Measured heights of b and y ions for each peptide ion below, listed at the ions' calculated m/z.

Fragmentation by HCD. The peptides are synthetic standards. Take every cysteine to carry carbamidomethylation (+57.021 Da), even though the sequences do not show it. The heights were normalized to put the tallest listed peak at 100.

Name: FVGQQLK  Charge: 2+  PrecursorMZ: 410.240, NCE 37
* (147.113 26) y1
* (247.144 9) b2
* (260.197 29) y2
* (388.255 18) y3
* (516.314 3) y4
* (573.336 100) y5
* (672.404 23) y6

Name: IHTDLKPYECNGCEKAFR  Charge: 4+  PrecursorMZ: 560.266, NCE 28
* (175.119 4) y1
* (251.150 40) b2
* (261.163 2) y4 2+
* (322.187 3) y2
* (352.198 4) b3
* (393.224 9) y3
* (403.232 2) b7 2+
* (434.211 3) y7 2+
* (467.225 12) b4
* (491.232 3) y8 2+
* (510.887 48) y12 3+
* (521.319 4) y4
* (571.247 7) y9 2+
* (580.309 9) b5
* (591.280 14) y14 3+
* (629.622 8) y15 3+
* (635.769 12) y10 2+
* (650.362 4) y5
* (663.305 100) y16 3+
* (708.404 3) b6
* (708.991 11) y17 3+
* (717.300 14) y11 2+
* (765.827 84) y12 2+
* (810.393 2) y6
* (829.874 5) y13 2+
* (867.414 3) y7
* (1270.530 2) y10

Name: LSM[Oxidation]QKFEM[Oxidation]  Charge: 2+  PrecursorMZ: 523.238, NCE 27
* (166.053 100) y1
* (201.123 21) b2
* (295.096 12) y2
* (348.159 2) b3
* (423.180 33) y6 2+
* (440.715 2) b7 2+
* (442.164 5) y3
* (466.696 40) y7 2+
* (476.217 5) b4
* (570.259 19) y4
* (604.312 5) b5
* (698.318 33) y5
* (751.381 9) b6
* (845.353 42) y6
* (880.423 30) b7
* (932.385 40) y7